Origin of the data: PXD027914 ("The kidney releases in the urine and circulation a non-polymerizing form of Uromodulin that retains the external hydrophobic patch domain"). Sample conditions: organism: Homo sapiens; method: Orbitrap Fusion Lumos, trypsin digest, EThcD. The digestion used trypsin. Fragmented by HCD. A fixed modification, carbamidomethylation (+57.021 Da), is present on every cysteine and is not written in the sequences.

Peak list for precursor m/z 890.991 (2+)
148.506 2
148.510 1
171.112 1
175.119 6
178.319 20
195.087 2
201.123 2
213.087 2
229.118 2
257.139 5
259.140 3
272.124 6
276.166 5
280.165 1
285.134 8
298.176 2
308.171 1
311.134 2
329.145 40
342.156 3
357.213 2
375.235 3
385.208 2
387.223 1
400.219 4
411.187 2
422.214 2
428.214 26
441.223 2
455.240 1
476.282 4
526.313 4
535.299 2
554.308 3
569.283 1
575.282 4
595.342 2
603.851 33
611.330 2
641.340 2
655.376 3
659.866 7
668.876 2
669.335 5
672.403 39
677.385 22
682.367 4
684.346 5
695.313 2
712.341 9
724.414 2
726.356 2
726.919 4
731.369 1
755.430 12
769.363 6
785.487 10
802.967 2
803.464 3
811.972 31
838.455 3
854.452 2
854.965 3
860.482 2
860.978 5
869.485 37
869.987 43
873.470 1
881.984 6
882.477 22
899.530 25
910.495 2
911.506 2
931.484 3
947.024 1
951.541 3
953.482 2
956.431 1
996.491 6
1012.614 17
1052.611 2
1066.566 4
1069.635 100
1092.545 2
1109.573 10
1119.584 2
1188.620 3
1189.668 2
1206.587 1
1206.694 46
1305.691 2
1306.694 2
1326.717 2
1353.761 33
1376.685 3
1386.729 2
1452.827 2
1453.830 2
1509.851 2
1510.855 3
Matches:
1. (carb)-DLGVFHGLNLPVTVTR	favoured
Assigned peaks:
int. LG	171.112
y1	175.119
int. HG	195.087
int. VT	201.123
int. FH-CO	257.139
y2-NH3	259.140
b2	272.124
y2	276.166
int. PVT-H2O	280.165
int. FH	285.134
int. PVT	298.176
int. HGL	308.171
b3-H2O	311.134
b3	329.145
int. FHG	342.156
y3	375.235
a4	400.219
int. HGLN	422.214
b4	428.214
int. GVFH	441.223
int. FHGL	455.240
y4	476.282
y10-H2O++	526.313
b5	575.282
y11-NH3++	595.342
y11++	603.851
y6-NH3	655.376
y12-NH3++	668.876
y6	672.403
y12++	677.385
a6	684.346
b6	712.341
y13++	726.919
y14++	755.430
b7	769.363
y7	785.487
y15-H2O++	802.967
y15-NH3++	803.464
y15++	811.972
p-H2O++	881.984
p-NH3++	882.477
y8	899.530
b9	996.491
y9	1012.614
y10-NH3	1052.611
y10	1069.635
b10-NH3	1092.545
b10	1109.573
b11-H2O	1188.620
y11-NH3	1189.668
y11	1206.694
b12	1305.691
b12 M+1	1306.694
y12	1353.761
y13	1452.827
y13 M+1	1453.830
y14	1509.851
y14 M+1	1510.855